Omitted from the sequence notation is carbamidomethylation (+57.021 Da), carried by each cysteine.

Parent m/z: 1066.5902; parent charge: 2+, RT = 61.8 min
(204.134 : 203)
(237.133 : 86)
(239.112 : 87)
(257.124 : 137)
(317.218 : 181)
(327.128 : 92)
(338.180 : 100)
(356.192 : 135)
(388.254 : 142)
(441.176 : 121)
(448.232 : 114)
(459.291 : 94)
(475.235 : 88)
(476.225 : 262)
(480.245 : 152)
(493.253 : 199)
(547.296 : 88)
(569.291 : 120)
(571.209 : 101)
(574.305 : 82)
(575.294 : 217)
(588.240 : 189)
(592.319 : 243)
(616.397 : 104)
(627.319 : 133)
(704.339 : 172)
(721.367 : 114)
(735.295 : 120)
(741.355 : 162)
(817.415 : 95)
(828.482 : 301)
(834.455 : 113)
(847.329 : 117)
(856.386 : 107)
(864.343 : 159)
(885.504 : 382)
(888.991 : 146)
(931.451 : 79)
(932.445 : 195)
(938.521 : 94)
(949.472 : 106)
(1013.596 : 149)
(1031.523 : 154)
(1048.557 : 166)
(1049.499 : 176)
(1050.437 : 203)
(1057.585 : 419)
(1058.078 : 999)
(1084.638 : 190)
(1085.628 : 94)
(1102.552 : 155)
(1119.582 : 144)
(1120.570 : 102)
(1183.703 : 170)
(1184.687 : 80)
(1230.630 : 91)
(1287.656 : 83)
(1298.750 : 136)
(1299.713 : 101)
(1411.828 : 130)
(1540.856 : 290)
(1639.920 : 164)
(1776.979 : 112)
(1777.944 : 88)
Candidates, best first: no peptide assigned
Measured neutral mass: 2131.166 Da

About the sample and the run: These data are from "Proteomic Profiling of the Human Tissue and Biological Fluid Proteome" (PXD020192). Organism: Homo sapiens. Sample conditions: material: medulla oblongata; clinical group: normal. Digested with trypsin. Instrument and fragmentation method: Q Exactive HF, HCD.